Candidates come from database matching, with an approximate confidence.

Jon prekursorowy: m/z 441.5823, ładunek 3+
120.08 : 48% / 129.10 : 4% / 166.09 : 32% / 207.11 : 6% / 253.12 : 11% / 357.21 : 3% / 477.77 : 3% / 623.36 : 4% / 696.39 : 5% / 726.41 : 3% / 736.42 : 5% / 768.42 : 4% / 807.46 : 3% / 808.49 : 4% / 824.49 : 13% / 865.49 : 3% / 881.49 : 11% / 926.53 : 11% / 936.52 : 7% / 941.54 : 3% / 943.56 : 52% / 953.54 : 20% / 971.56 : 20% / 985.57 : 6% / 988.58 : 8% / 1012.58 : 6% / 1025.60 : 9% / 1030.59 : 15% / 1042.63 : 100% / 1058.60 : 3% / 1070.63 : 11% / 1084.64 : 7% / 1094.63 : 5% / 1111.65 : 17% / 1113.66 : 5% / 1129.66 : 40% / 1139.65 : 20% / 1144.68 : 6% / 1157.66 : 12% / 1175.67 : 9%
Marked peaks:
166.09: y1
253.12: y2
696.39: b6
824.49: b7
971.56: b8
1070.63: b9
1157.66: b10
807.46: b7-NH3
953.54: b8-H2O
477.77: b8-NH3++
1139.65: b10-H2O
943.56: a8
1042.63: a9
1129.66: a10
120.08: imm. F
Leading candidate: APNRRTKFVSF
Est. probability: 0.99
Calculated monoisotopic mass: 1321.7255 Da; Precursor error: -0.3 ppm; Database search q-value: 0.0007; From protein: Ephexin-1 (NGEF, Q8N5V2); Residues: 597-607; Taxon: Homo sapiens; Precursor neutral mass: 1321.725 Da; Residues whose order the peaks leave open: A1-T6

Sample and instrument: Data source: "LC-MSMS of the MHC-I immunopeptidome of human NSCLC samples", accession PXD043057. The sample is from Homo sapiens. Recorded for this sample: material: lung tumor tissue; clinical group: non-small cell lung carcinoma; extract: MHC class I immunoprecipitation (W6/32), eluted peptides. Enzyme: none (no digestion step). Instrument for these spectra: orbitrap.